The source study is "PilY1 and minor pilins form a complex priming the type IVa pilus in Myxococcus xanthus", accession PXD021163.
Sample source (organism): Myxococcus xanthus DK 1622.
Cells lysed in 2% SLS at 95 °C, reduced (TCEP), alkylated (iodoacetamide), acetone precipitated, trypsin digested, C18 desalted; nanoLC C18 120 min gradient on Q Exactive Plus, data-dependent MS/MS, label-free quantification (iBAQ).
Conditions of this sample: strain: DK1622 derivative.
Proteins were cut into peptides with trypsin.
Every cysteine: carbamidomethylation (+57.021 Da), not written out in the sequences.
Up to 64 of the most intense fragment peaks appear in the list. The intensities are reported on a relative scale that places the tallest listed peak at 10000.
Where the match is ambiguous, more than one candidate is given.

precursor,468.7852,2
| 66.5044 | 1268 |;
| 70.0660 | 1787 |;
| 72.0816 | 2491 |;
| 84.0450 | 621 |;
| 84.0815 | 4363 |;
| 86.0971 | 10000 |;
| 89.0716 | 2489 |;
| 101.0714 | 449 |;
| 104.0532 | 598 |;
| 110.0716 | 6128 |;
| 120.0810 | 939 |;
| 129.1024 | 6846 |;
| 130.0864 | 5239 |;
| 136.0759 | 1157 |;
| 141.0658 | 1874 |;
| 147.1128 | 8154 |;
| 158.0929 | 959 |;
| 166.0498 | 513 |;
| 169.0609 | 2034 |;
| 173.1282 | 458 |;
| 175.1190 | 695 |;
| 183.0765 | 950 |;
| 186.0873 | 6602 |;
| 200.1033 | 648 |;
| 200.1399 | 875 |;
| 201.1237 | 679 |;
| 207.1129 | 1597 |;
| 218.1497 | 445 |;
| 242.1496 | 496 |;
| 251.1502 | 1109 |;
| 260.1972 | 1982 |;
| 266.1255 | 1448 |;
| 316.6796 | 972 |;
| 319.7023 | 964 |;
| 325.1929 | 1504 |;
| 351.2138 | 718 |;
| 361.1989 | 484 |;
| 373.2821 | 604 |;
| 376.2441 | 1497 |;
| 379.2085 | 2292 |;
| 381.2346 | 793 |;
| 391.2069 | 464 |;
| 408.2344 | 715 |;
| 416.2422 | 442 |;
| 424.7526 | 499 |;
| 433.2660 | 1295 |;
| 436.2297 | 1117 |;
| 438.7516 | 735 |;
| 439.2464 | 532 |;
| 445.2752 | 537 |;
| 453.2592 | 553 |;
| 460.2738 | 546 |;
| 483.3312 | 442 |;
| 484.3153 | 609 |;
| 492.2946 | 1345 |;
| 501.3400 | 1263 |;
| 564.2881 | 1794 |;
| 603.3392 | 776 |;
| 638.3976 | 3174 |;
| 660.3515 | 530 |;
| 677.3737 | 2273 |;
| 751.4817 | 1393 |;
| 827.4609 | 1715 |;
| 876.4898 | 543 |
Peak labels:
147.1128 → y1 +K
260.1972 → y2 +L
373.2821 → y3 +L
501.3400 → y4 +Q
638.3976 → y5 +H
319.7023 → y5 2+
751.4817 → y6 +L
376.2441 → y6 2+
433.2660 → y7 2+ +N
186.0873 → b2 +AN
436.2297 → b4 +LH
564.2881 → b5 +Q
677.3737 → b6 +L
129.1024 → y1-H2O
130.0864 → y1-NH3
483.3312 → y4-H2O
484.3153 → y4-NH3
424.7526 → y7-NH3 2+
169.0609 → b2-NH3
660.3515 → b6-NH3
158.0929 → a2
408.2344 → a4
460.2738 → p-NH3 2+
242.1496 → int(QL)
251.1502 → int(LH)
266.1255 → int(HQ)
379.2085 → int(LHQ)
492.2946 → int(LHQL)
84.0450 → imm(Q-NH3)
84.0815 → imm(K-NH3)
86.0971 → imm(L/I)
101.0714 → imm(Q)
110.0716 → imm(H)
Putative peptide: ANLHQLLK
Reliability: almost certain, 99%
Next best: none
Calculated monoisotopic mass: 935.5553 Da
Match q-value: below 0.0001
Precursor neutral mass: 935.556 Da
Residues the ladder does not order: none